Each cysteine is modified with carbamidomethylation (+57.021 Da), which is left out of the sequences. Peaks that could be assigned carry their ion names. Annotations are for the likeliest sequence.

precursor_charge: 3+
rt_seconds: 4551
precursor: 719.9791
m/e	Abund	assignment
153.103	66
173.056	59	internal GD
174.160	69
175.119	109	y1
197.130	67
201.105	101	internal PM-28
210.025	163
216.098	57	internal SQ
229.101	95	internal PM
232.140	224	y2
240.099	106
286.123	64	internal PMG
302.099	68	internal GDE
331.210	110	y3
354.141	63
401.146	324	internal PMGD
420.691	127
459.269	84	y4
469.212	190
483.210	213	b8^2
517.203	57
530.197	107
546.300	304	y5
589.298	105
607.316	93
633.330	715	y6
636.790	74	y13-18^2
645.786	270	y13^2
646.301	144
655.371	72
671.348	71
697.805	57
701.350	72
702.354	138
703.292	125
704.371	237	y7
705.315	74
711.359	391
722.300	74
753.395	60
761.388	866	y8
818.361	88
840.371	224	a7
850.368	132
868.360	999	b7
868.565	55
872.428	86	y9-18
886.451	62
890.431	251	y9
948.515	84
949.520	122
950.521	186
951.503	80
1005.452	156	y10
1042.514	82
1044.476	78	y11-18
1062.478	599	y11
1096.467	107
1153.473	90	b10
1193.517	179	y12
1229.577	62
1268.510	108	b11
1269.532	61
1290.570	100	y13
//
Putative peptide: YDHGTFFPMGDEGASSQVGR
Match probability: 0.99
Next best: none
Formula: C93H132N26O32S
Theoretical neutral mass: 2156.9222 Da
Share of listed intensity explained: 65%
Backbone bonds with an ion: 13 of 19
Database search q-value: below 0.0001
Order not shown by the fragments: Y1-F7

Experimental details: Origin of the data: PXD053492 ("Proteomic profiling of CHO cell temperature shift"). The specimen is from Cricetulus griseus. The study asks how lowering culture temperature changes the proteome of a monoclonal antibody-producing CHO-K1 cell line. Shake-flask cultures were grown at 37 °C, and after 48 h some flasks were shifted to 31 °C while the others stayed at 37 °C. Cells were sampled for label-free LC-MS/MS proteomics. The proteins had been digested by trypsin. Peptides were fragmented with HCD and the spectra were recorded on Orbitrap Eclipse.